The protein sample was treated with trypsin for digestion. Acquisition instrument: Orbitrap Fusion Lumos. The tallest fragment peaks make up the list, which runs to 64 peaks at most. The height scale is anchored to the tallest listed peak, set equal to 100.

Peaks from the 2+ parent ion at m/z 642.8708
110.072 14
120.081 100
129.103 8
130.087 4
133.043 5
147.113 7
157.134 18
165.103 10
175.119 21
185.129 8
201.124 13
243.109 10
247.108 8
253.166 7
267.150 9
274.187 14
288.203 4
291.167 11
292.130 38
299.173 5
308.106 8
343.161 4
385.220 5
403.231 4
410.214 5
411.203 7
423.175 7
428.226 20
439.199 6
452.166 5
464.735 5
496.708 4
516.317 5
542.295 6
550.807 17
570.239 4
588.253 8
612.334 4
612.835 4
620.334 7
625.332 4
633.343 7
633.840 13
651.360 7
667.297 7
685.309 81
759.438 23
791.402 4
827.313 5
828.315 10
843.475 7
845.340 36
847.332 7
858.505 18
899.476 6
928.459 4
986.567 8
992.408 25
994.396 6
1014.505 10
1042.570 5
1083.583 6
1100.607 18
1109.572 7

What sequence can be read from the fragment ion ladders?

A precursor at m/z 642.8708 with charge 2+ means a neutral mass of 1283.727 Da.

y fragments, read from the C-terminus, starting with one water and one proton (19.018):
y1 175.119: +156.101 = R
y2 274.187: +99.068 = V
y3 403.231: +129.044 = E
y4 516.317: +113.086 = L/I
y6 759.438: +243.121 = a mass that would fit D + K, or R + S
y7 858.505: +99.067 = V
y8 986.567: +128.062 = Q
y9 1100.607: +114.040 = N
Final y -> MH+: 184.13 = a mass that would fit A + L/I

Series: b; read from: N-terminus; start: a proton (1.007):
b2 185.129: +184.122 = a mass that would fit A + L/I
b3 299.173: +114.044 = N

Together the steps give {184.122}NQV{243.121}LEVR, with each open stretch written as its mass. I and L are not distinguished.

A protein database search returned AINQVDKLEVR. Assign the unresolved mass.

184.122: AI, 184.121 by calculation
243.121: DK, 243.122 by calculation
The whole peptide comes to 1283.720 Da, against 1283.727 measured.

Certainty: 90%
Fragment matches: 175.119 [y1]; 274.187 [y2]; 403.231 [y3]; 516.317 [y4]; 759.438 [y6]; 858.505 [y7]; 986.567 [y8]; 1100.607 [y9]; 550.807 [y9++]; 185.129 [b2]; 299.173 [b3]; 385.220 [y3-H2O]; 1083.583 [y9-NH3]; 542.295 [y9-NH3++]; 157.134 [a2]; 343.161 [internal QVD]
Likely also present: SGFFC(cam)PC(cam)HGSK/2 at m/z 642.27, with 147.113 [y1]; 291.167 [y3]; 292.130 [b3]; 428.226 [y4]; 439.199 [b4]; 588.253 [y5]; 685.309 [y6]; 845.340 [y7]; 992.408 [y8]